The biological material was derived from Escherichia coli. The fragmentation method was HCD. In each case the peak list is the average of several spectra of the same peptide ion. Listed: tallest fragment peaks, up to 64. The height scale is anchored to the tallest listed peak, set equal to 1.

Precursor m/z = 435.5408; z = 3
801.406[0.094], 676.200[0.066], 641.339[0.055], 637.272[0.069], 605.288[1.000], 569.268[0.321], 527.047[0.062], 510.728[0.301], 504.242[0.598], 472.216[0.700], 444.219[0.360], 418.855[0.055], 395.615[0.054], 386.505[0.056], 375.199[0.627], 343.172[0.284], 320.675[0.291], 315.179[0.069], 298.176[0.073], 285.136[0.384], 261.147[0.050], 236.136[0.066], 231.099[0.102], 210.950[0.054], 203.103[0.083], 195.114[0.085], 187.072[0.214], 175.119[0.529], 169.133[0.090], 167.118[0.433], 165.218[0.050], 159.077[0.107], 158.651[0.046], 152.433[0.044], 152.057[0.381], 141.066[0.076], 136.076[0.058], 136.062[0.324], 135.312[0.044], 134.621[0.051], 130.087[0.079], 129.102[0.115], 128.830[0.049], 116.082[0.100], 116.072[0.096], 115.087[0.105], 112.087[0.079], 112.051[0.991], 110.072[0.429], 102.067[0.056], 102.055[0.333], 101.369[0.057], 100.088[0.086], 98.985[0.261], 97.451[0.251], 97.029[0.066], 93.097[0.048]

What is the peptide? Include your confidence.
- GEREPV(diox)TEAER, probability 99%

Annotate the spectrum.
- 102.055: immonium E
- 112.087: immonium R-NH3
- 159.077: a2
- 175.119: y1
- 187.072: b2
- 203.103: internal-TE-CO
- 231.099: internal-TE
- 285.136: b5++
- 315.179: a3
- 343.172: b3
- 375.199: y3
- 444.219: a4
- 472.216: b4
- 504.242: y4
- 569.268: b5
- 605.288: y5

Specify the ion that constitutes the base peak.
Peak at m/z 605.288, assigned y5: the last 5 residues (TEAER), charge 1+.

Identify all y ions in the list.
y1, y3, y4 and y5.

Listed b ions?
b2, b3, b4 and b5.